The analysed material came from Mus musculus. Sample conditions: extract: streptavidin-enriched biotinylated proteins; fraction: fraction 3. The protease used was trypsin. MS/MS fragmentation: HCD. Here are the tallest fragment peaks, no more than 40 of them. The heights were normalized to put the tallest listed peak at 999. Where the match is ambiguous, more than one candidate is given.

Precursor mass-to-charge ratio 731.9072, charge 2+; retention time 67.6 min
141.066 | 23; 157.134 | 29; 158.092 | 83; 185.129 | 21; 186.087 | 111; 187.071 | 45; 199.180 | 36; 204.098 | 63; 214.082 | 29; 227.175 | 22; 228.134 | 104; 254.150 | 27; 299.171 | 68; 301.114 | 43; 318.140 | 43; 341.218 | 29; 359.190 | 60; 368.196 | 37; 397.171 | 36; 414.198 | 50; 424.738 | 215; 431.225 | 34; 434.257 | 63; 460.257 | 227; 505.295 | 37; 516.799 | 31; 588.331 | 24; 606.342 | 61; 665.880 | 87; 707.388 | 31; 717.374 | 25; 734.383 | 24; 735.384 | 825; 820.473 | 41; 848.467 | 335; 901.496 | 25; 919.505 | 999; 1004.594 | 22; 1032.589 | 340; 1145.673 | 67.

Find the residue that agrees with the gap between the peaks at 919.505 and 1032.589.
The separation is 113.084, consistent with leucine or isoleucine (L/I) at residue mass 113.084.

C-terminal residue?
Asparagine, i.e. N.

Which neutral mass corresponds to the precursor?
Neutral mass = 2 × (m/z − 1.00728) = 1461.800 Da.

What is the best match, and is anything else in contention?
{"[TMTpro]-EATEIAILNAN": "99%"}

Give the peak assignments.
int(IA-CO) 157.134
int(IA) 185.129
y2-H2O 186.087
y2-NH3 187.071
int(IL-CO) 199.180
y2 204.098
int(IL) 227.175
int(LN) 228.134
int(LNA) 299.171
y3-NH3 301.114
y3 318.140
int(ILN) 341.218
y4-NH3 414.198
y4 431.225
b1 434.257
b2 505.295
b3-H2O 588.331
b3 606.342
a4 707.388
b4-H2O 717.374
b4 735.384
a5 820.473
b5 848.467
b6-H2O 901.496
b6 919.505
a7 1004.594
b7 1032.589
b8 1145.673